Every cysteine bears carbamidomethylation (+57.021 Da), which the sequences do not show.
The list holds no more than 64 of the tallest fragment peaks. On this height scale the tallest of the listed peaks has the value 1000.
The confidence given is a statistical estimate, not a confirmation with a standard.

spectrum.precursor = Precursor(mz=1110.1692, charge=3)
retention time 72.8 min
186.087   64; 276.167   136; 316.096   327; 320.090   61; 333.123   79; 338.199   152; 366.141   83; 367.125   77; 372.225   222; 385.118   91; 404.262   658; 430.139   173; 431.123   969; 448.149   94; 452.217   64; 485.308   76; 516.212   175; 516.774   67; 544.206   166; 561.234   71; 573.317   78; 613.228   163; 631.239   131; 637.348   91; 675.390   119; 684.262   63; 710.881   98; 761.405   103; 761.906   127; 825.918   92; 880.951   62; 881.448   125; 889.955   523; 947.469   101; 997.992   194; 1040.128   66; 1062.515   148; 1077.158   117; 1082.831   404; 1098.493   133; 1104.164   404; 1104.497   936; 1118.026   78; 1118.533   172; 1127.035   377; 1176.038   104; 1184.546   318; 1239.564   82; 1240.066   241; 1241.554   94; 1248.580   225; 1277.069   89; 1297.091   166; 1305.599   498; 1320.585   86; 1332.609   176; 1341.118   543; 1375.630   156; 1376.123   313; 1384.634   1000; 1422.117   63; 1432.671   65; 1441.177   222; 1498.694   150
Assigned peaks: 404.262 = y3 +TRK, 675.390 = y5 +RD, 338.199 = y5++, 516.774 = y8++ +EID, 573.317 = y9++ +L, 637.348 = y10++ +Q, 710.881 = y11++ +F, 761.405 = y12++ +T, 889.955 = y14++ +QE, 947.469 = y15++ +D, 997.992 = y16++ +T, 1062.515 = y17++ +E, 1127.035 = y18++ +E, 1184.546 = y19++ +D, 1248.580 = y20++ +Q, 1305.599 = y21++ +N, 1341.118 = y22++ +A, 1384.634 = y23++ +S, 1441.177 = y24++ +L, 1498.694 = y25++ +D, 186.087 = b2 +QG, 333.123 = b3 +M[+15.9949], 448.149 = b4 +D, 561.234 = b5 +L, 880.951 = y14-H2O++, 881.448 = y14-NH3++, 1118.026 = y18-H2O++, 1176.038 = y19-NH3++, 1239.564 = y20-H2O++, 1240.066 = y20-NH3++, 1297.091 = y21-NH3++, 1332.609 = y22-NH3++, 1375.630 = y23-H2O++, 1376.123 = y23-NH3++, 1432.671 = y24-NH3++, 316.096 = b3-NH3, 430.139 = b4-H2O, 431.123 = b4-NH3, 544.206 = b5-NH3, 631.239 = b6-NH3, 1104.164 = parent-H2O+++, 1104.497 = parent-NH3+++, 320.090 = int. GM[+15.9949]D, 761.906 = y12++ iso1, 1118.533 = y18-H2O++ iso1
Call: QGM[+15.9949]DLSANQDEETDQETFQLEIDRDTRK
Match confidence: 0.99
Elemental formula: C134H214N40O57S
Calculated monoisotopic mass: 3327.4797 Da
Error: +1.8 ppm
Explained intensity: 83%
Bonds covered: 20 of 27
Source protein: Fascin (Fscn1, Q61553)
Order taken from the database: Q1-G2, Q15-E16, E21-D23, R24-D25, T26-K28

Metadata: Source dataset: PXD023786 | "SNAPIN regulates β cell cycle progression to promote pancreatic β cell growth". Material from Mus musculus was analysed. Experimental condition: strain: Min6; material: pancreatic beta cell line cells; treatment: anti-Flag pull-down; extract: Flag immunoprecipitation eluate. The proteins were cleaved with trypsin. The spectra come from Orbitrap Fusion Lumos, and fragmentation was by HCD.